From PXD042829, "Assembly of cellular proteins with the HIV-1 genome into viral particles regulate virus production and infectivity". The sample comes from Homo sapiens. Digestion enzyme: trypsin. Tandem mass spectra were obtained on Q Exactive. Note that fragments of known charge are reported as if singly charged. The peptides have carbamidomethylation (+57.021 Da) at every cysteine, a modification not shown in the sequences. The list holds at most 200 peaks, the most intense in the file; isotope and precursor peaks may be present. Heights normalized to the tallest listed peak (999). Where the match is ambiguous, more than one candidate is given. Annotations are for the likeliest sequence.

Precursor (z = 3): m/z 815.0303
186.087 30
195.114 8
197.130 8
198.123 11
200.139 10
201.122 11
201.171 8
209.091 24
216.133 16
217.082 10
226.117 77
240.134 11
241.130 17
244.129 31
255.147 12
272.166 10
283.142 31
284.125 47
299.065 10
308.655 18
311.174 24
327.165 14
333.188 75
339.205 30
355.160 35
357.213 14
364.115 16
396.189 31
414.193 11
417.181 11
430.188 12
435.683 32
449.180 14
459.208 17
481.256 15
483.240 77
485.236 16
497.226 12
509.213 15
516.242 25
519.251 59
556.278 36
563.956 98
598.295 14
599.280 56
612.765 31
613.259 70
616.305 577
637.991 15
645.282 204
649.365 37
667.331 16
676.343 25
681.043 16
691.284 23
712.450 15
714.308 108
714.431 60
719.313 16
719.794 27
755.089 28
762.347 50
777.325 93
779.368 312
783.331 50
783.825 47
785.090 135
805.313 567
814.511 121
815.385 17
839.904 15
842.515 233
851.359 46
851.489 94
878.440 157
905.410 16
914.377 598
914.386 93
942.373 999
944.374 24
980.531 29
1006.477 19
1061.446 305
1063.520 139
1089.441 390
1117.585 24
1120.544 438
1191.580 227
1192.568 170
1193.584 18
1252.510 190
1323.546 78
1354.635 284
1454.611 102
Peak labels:
mz,ion
333.19,y_3+ +ASR
519.25,y_5+ +GE
616.31,y_6+ +P
308.66,y_6++
779.37,y_7+ +Y
878.44,y_8+ +V
1006.48,y_9+ +Q
1063.52,y_10+ +G
1120.54,y_11+ +G
1191.58,y_12+ +A
1354.64,y_13+ +Y
516.24,b_4+
645.28,b_5+ +E
805.31,b_6+ +C
942.37,b_7+ +H
1089.44,b_8+ +F
1252.51,b_9+ +Y
1323.55,b_10+ +A
783.33,b_13++ +GGQ
914.39,b_15++ +VY
598.30,y_6-H2O+
599.28,y_6-NH3+
762.35,y_7-NH3+
241.13,b_2-NH3+
777.33,a_6+
914.38,a_7+
1061.45,a_8+
186.09,int GQ
284.13,int PGE
355.16,int PGEA
Sequences that fit:
1. TREEECHFYAGGQVYPGEASR (firm)
Calculated mass: 2442.0659 Da
Precursor mass error: +1.3 ppm
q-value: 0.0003
Precursor neutral mass: 2442.069 Da
Residues whose order the peaks leave open: T1-E4, G17-E18, A19-R21